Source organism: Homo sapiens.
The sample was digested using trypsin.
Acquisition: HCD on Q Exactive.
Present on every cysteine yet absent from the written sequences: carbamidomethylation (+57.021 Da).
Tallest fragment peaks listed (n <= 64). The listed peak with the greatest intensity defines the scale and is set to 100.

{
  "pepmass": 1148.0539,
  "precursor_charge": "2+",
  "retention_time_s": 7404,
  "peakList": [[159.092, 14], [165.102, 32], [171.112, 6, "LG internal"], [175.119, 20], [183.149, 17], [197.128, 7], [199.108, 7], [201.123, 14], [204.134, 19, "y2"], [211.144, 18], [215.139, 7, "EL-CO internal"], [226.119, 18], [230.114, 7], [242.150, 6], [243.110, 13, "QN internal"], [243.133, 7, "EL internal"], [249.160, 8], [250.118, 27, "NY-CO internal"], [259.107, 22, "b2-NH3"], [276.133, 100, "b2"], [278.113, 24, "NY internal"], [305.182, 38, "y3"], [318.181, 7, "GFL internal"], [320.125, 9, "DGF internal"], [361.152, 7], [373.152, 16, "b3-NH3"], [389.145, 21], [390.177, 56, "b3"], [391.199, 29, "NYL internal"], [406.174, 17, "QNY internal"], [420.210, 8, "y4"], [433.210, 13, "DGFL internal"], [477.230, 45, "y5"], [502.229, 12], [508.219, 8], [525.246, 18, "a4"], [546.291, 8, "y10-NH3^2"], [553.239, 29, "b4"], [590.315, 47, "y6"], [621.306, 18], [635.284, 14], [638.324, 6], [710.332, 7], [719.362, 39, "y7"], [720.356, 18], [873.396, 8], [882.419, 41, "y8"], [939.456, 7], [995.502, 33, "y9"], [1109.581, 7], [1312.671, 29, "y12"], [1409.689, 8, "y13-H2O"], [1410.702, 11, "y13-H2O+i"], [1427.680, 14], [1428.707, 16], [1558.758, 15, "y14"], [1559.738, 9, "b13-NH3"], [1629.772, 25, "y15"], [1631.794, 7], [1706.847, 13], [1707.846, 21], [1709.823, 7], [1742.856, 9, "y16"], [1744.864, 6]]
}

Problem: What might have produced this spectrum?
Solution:
1) FQNYLAMDGFLLYELGDTGK - 99%

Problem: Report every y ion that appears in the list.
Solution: y2, y3, y4, y5, y6, y7, y8, y9, y12, y14, y15 and y16.

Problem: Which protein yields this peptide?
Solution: Protein disulfide-isomerase TMX3 (TMX3, Q96JJ7), residues 228 to 247.

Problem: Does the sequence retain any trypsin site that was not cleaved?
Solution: There are none.

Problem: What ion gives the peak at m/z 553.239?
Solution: m/z 553.239 is identified as b4, representing the first 4 residues (FQNY), charge 1+.